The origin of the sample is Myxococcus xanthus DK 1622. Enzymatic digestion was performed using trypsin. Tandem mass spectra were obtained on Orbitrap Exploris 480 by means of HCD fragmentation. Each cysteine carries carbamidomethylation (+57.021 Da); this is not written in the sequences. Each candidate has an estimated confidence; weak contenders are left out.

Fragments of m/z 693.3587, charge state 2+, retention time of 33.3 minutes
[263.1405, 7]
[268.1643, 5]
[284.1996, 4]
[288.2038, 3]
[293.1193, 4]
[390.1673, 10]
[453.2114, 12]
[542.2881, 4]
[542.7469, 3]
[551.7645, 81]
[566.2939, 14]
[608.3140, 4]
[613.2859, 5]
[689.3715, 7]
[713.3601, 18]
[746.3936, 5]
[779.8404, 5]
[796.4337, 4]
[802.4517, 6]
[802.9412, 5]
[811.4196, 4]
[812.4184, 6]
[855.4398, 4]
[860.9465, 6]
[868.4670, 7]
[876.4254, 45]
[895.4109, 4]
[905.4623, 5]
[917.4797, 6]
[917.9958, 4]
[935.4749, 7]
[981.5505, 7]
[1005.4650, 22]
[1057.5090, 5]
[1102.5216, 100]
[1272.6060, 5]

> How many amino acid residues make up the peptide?
The peptide has 11 residues.

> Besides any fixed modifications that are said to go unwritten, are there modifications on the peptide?
Nope.

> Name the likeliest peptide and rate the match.
LGIPEYFIYDR
Confidence: 99%

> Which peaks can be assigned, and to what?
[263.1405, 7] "?"
[268.1643, 5] "internal-GIP"
[284.1996, 4] "b3"
[288.2038, 3] "?"
[293.1193, 4] "?"
[390.1673, 10] "internal-PEY"
[453.2114, 12] "y3"
[542.2881, 4] "?"
[542.7469, 3] "?"
[551.7645, 81] "y8^2"
[566.2939, 14] "y4"
[608.3140, 4] "y9^2"
[613.2859, 5] "?"
[689.3715, 7] "?"
[713.3601, 18] "y5"
[746.3936, 5] "?"
[779.8404, 5] "?"
[796.4337, 4] "?"
[802.4517, 6] "?"
[802.9412, 5] "?"
[811.4196, 4] "?"
[812.4184, 6] "?"
[855.4398, 4] "?"
[860.9465, 6] "?"
[868.4670, 7] "?"
[876.4254, 45] "y6"
[895.4109, 4] "?"
[905.4623, 5] "?"
[917.4797, 6] "?"
[917.9958, 4] "?"
[935.4749, 7] "?"
[981.5505, 7] "?"
[1005.4650, 22] "y7"
[1057.5090, 5] "?"
[1102.5216, 100] "y8"
[1272.6060, 5] "y10"

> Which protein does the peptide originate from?
Putative restriction endonuclease domain-containing protein (MXAN_1198, Q1DD16), residues 144 to 154.

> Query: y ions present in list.
y3, y4, y5, y6, y7, y8, y9 and y10.

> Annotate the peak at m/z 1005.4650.
For m/z 1005.4650, the assignment is y7: the last 7 residues (EYFIYDR), charge 1+.